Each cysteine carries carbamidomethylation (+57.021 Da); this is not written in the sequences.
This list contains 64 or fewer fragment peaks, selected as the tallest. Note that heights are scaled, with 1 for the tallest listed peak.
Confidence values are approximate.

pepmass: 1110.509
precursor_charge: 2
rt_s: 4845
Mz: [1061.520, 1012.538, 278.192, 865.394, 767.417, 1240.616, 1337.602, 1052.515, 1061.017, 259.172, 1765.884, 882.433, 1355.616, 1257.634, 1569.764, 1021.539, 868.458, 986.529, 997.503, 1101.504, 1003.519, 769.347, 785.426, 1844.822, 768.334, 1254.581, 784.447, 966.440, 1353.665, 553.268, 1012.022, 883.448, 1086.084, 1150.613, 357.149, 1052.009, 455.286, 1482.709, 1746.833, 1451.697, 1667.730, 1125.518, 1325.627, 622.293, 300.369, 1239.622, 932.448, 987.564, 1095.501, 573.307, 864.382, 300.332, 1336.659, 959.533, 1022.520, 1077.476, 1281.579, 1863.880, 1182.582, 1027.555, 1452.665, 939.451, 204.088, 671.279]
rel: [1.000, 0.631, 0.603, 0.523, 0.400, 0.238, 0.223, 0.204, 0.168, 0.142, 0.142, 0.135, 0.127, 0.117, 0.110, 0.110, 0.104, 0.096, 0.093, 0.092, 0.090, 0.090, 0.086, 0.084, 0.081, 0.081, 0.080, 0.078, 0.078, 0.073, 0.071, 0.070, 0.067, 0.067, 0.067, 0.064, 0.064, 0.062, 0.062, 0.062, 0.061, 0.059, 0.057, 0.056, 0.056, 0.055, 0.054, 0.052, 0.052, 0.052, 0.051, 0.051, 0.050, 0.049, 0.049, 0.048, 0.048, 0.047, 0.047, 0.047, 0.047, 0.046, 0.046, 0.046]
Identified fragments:
  278.192 y2 +PR[Label:13C(6)]
  671.279 y5 +PES[Phospho]
  768.334 y6 +P
  865.394 y7 +P
  966.440 y8 +T
  1095.501 y9 +E
  1281.579 y10 +W
  1667.730 y14
  1863.880 y16 +PV
  932.448 y16^2
  357.149 b3 +K[Label:2H(4)]GS[Phospho]
  553.268 b5 +PV
  769.347 b7 +SE
  882.433 b8 +I
  939.451 b9 +G
  1125.518 b10 +W
  1254.581 b11 +E
  1355.616 b12 +T
  1452.665 b13 +P
  573.307 y5-H3PO4
  767.417 y7-H3PO4
  868.458 y8-H3PO4
  997.503 y9-H3PO4
  1077.476 y9-H2O
  1240.616 y11-H3PO4
  1353.665 y12-H3PO4
  1482.709 y13-H3PO4
  1569.764 y14-H3PO4
  1765.884 y16-H3PO4
  883.448 y16-H3PO4^2
  259.172 b3-H3PO4
  455.286 b5-H3PO4
  622.293 b6-H2O
  784.447 b8-H3PO4
  1027.555 b10-H3PO4
  1257.634 b12-H3PO4
  1337.602 b12-H2O
  1844.822 b17-H3PO4
  1061.520 p-H3PO4^2
  1101.504 p-H2O^2
Peptide candidates:
1) K[Label:2H(4)]GS[Phospho]PVSEIGWETPPPES[Phospho]PR[Label:13C(6)]: 99%
Modified residues: a SILAC label on K1, phosphorylation on S3, phosphorylation on S17 and a heavy SILAC label on R19; Molecular formula: C85[13C]6H138[2H]4N24O36P2; Share of listed intensity explained: 71%; Bonds covered: 11 of 18; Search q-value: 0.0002; Protein: Beta-1-syntrophin (SNTB1, Q13884); Location: 203-221; Neutral mass: 2219.003 Da; Order not fixed by the main ion series: K1-S3, P4-V5, S6-E7, P15-S17, P18-R19

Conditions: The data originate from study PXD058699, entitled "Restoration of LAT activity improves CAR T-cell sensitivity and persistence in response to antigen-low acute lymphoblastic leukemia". organism=Homo sapiens. Recorded for this sample: strain: Jurkat (CD22BBz CAR clone) co-incubated with NALM6; material: cells; time: 15 min co-incubation; extract: phosphopeptides (TiO2 and Fe-NTA enrichment); fraction: high pH fraction 11. The protease here was trypsin. Instrument: Q Exactive HF-X (fragmentation by HCD).